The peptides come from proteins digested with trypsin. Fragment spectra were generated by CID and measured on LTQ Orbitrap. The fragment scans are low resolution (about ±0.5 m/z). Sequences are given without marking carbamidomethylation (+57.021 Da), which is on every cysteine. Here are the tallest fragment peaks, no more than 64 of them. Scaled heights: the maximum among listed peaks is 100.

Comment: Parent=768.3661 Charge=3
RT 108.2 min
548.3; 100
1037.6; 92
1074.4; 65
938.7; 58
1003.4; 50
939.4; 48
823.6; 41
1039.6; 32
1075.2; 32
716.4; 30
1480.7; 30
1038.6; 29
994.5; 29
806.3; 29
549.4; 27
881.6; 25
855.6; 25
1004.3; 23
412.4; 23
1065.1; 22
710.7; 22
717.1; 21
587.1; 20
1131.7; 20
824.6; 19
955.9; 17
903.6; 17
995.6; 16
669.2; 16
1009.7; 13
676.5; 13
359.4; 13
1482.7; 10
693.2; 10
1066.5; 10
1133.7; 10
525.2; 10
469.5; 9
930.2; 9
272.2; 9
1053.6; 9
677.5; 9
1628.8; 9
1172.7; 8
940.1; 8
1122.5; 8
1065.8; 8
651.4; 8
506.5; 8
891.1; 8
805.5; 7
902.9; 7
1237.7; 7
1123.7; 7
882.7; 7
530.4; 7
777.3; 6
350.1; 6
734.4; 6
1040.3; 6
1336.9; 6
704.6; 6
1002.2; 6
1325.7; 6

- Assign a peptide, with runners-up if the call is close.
  GVAAEASMREEYADFKPFER, probability 0.99

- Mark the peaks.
  b8²⁺ 359.4 | y6²⁺ 412.4 | y4-H2O 530.4 | y4 548.3 | y4 isotope 549.4 | y9²⁺ 587.1 | y10²⁺ 651.4 | y16³⁺ 669.2 | y5 676.5 | b19³⁺ or y18-H2O³⁺ 710.7 | y6 823.6 | y6 isotope 824.6 | b9-H2O 855.6 | y14²⁺ 902.9 | y7 or y15²⁺ 938.7 | y16²⁺ 1003.4 | y8 1009.7 | b19²⁺ or y18-H2O²⁺ 1065.1 | y18²⁺ 1074.4 | b11 1131.7 | y9 1172.7 | b14 1480.7

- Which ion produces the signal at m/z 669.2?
  m/z 669.2 is labelled y16³⁺, which refers to the last 16 residues (EASMREEYADFKPFER), charge 3+.